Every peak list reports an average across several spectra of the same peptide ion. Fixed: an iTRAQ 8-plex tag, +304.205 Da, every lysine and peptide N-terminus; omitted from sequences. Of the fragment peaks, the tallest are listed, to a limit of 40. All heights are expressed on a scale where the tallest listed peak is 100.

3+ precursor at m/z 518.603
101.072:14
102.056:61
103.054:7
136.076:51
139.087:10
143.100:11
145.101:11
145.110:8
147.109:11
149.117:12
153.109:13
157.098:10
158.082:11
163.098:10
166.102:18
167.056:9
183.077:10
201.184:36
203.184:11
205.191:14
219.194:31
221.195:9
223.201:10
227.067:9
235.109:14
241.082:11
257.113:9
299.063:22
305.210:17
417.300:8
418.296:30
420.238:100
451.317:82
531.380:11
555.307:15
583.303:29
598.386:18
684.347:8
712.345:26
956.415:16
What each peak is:
102.06 → imm E
136.08 → imm Y
305.21 → cleaved tag
420.24 → b(1)
451.32 → y(1)
555.31 → a(2)
583.30 → b(2)
598.39 → y(2)
684.35 → a(3)
712.35 → b(3)
956.42 → b(5)
First choice: DYEEDFK (0.99)
Cleavages seen: 5 of 6 | Protein match: Protein YihD (yihD, P0ADP9) | Protein positions: 71-77 | Protein's organism: Escherichia coli | Order not shown by the fragments: E4-D5

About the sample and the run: Derived from Escherichia coli. Note that fragmentation was by HCD.